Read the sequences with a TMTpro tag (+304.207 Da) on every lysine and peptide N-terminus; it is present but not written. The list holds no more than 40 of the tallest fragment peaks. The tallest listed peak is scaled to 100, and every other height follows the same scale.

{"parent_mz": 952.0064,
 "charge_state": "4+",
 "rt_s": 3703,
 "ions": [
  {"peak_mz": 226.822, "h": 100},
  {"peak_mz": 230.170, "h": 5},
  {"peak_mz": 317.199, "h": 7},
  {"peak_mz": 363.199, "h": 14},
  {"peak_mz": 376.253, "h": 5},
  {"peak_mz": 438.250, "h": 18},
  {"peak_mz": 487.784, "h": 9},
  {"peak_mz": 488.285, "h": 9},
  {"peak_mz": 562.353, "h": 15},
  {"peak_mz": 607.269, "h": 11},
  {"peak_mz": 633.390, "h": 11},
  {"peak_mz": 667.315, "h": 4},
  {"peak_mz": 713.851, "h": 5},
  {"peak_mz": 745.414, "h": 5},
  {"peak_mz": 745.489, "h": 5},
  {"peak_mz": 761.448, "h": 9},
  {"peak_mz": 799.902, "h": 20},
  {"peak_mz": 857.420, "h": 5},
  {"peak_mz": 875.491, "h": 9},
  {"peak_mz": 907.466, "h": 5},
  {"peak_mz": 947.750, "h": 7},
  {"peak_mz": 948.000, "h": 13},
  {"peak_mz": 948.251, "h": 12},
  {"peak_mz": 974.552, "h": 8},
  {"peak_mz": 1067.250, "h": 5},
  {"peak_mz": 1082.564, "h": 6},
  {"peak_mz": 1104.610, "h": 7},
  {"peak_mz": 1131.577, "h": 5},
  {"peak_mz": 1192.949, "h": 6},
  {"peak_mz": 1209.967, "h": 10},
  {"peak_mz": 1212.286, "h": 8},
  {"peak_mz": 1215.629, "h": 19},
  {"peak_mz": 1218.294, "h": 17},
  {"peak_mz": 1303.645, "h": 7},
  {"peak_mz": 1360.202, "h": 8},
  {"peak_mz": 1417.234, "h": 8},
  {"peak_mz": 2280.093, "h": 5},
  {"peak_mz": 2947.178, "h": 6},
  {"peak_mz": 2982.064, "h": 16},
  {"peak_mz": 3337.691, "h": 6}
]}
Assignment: ASVAQNVILNETKDDATGNKTDEDSTR
Estimated probability: 90%
Modified residues: only the fixed ones | Calculated monoisotopic mass: 3803.9959 Da | Mass error: +0.2 ppm | Bonds covered: 10 of 26 | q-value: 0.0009 | From protein: Major outer membrane protein (Bd0427, Q6MQN4) | Residues: 286-312 | Species: Bdellovibrio bacteriovorus | Precursor neutral mass: 3803.996 Da | Order not shown by the fragments: S2-V3, I8-D14, A16-D22, E23-D24, S25-R27
Fragment annotation: 799.902 (y12(2+)), 562.353 (b3), 363.199 (y3), 948.000 (prec-NH3(4+) isotope), 948.251 (prec-NH3(4+) 2nd isotope), 633.390 (b4), 607.269 (y5), 761.448 (b5), 875.491 (b6), 974.552 (b7), 947.750 (prec-NH3(4+)), 857.420 (y13(2+)), 376.253 (b1)

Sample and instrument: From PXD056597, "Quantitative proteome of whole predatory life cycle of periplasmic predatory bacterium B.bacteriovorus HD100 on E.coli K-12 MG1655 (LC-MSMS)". Sampled organism(s): Bdellovibrio bacteriovorus HD100. Experimental condition: strain: HD100 and K-12 MG1655; material: cell pellet; genotype: wild type; medium: Ca/HEPES buffer. enzyme=trypsin. The spectra were recorded on Orbitrap Fusion Lumos.